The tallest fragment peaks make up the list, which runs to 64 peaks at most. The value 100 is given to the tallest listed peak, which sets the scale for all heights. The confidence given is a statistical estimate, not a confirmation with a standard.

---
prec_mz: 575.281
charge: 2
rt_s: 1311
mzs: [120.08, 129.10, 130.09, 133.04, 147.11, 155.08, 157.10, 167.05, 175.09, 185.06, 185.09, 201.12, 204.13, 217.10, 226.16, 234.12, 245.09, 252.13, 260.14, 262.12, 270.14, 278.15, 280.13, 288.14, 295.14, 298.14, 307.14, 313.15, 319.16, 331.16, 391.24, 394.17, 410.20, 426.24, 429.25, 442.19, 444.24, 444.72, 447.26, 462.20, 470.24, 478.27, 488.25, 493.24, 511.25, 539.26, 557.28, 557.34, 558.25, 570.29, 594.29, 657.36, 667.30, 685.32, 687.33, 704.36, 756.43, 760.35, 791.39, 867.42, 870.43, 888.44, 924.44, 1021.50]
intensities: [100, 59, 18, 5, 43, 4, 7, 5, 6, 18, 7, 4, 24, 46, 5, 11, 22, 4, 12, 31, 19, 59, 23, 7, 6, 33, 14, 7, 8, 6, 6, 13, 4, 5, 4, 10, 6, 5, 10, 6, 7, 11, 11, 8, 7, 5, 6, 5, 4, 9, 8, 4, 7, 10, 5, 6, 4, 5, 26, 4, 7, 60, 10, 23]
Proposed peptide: FNPSQEKDGK (prob. 99%)
Formula: C49H76N14O18
Calculated monoisotopic mass: 1148.5462 Da
Backbone bonds with an ion: 7 of 9
Observed mass: 1148.547 Da
Assignments:
Imm-F: 120.08
y8: 888.44
y1-H2O: 129.10
y1: 147.11
b2: 262.12
y7: 791.39
y2: 204.13
b2-NH3: 245.09
y1-NH3: 130.09
a2: 234.12
internal PSQE: 442.19
y4: 447.26
internal PSQEKD: 685.32
internal PSQEK: 570.29
y3: 319.16
internal PS: 185.09
internal PSQ: 313.15
y8-H2O: 870.43
internal PS-CO: 157.10
y6: 704.36
internal PSQ-H2O: 295.14
y6-NH3: 687.33
y8^2: 444.72
y4-H2O: 429.25

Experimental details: The sample material stems from Homo sapiens. Sample details: clinical group: histologically normal; time: adult; material: rectum; extract: basic reversed-phase peptide fractionation; method: basic reversed-phase fractionation, LTQ Orbitrap Elite; fraction: 15. The peptides result from digestion with trypsin. Fragmentation: HCD.